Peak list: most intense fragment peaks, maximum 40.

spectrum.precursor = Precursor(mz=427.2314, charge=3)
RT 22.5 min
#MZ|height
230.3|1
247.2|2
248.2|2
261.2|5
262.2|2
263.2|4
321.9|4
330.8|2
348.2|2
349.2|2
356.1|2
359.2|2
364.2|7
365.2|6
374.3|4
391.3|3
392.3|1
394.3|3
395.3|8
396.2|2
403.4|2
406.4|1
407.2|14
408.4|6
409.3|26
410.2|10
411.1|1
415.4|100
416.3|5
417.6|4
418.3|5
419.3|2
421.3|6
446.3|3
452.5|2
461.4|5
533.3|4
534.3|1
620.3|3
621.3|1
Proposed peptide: K[+229.1629]GGSTSSSPSR
Posterior probability: 45%
Other contenders: [+229.1629]-KGGSTSSSPSR, 10%
Peak identities (first sequence): 446.3 [y_4]; 533.3 [y_5 +S]; 620.3 [y_6 +S]; 415.4 [b_2 +K[+229.1629]G]; 330.8 [b_5^2 +GST]; 374.3 [b_6^2 +S]; 416.3 [b_2 iso1]; 534.3 [y_5 iso1]; 621.3 [y_6 iso1]

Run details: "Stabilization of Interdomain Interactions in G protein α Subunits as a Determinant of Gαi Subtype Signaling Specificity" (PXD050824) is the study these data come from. The sample is from Homo sapiens. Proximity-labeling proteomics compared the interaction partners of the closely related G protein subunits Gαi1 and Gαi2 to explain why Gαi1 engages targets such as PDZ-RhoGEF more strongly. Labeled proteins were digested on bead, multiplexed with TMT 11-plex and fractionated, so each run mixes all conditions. Peptides were generated by digestion with trypsin. Fragmentation was carried out by CID, with Orbitrap Fusion as the instrument. Fragment tolerance: 0.5 m/z.